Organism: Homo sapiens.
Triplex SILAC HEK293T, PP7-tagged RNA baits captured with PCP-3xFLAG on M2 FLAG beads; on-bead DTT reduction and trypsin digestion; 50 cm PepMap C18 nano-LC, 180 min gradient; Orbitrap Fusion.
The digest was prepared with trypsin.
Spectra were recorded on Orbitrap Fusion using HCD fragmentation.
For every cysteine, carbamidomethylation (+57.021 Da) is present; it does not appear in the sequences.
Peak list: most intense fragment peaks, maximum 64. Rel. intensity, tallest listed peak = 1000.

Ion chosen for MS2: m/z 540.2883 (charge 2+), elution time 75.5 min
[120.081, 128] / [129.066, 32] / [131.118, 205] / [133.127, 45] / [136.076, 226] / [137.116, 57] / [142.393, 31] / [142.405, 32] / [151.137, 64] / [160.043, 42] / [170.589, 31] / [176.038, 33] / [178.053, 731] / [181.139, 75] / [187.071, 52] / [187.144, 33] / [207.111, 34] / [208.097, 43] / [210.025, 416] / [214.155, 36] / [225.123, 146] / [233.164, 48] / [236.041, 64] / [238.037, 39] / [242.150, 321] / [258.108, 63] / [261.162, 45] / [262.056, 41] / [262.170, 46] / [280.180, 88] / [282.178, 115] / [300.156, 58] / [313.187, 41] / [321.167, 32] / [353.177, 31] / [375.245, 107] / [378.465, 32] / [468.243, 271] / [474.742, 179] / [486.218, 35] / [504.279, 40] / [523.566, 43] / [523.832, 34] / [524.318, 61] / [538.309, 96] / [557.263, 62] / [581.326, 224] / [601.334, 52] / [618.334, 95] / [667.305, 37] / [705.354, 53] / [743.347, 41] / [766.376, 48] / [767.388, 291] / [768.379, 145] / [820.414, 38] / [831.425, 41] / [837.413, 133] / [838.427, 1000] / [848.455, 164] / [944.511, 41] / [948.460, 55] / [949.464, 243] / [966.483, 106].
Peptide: IQAGEIGEMK[Label:2H(4)]
How sure: secure
Runners-up: none
Modifications: a SILAC label on K10; Elemental formula: C45H74[2H]4N12O16S; Precursor error: -0.9 ppm; Explained intensity: 46%; Backbone bonds with an ion: 7 of 9; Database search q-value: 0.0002; Protein's organism: Homo sapiens; Neutral mass: 1078.562 Da
Peaks accounted for:
[120.081, 128] ? / [129.066, 32] AG internal / [131.118, 205] ? / [133.127, 45] y1-H2O / [136.076, 226] ? / [137.116, 57] ? / [142.393, 31] ? / [142.405, 32] ? / [151.137, 64] y1 / [160.043, 42] ? / [170.589, 31] ? / [176.038, 33] ? / [178.053, 731] ? / [181.139, 75] ? / [187.071, 52] GE internal / [187.144, 33] ? / [207.111, 34] ? / [208.097, 43] ? / [210.025, 416] ? / [214.155, 36] a2 / [225.123, 146] b2-NH3 / [233.164, 48] ? / [236.041, 64] ? / [238.037, 39] ? / [242.150, 321] b2 / [258.108, 63] AGE internal / [261.162, 45] ? / [262.056, 41] ? / [262.170, 46] ? / [280.180, 88] ? / [282.178, 115] y2 / [300.156, 58] GEI internal / [313.187, 41] b3 / [321.167, 32] ? / [353.177, 31] b4-NH3 / [375.245, 107] ? / [378.465, 32] ? / [468.243, 271] y4 / [474.742, 179] y9-H2O++ / [486.218, 35] ? / [504.279, 40] ? / [523.566, 43] ? / [523.832, 34] ? / [524.318, 61] ? / [538.309, 96] ? / [557.263, 62] ? / [581.326, 224] y5 / [601.334, 52] ? / [618.334, 95] ? / [667.305, 37] ? / [705.354, 53] ? / [743.347, 41] ? / [766.376, 48] ? / [767.388, 291] y7 / [768.379, 145] ? / [820.414, 38] y8-H2O / [831.425, 41] ? / [837.413, 133] ? / [838.427, 1000] y8 / [848.455, 164] ? / [944.511, 41] ? / [948.460, 55] ? / [949.464, 243] y9-NH3 / [966.483, 106] y9.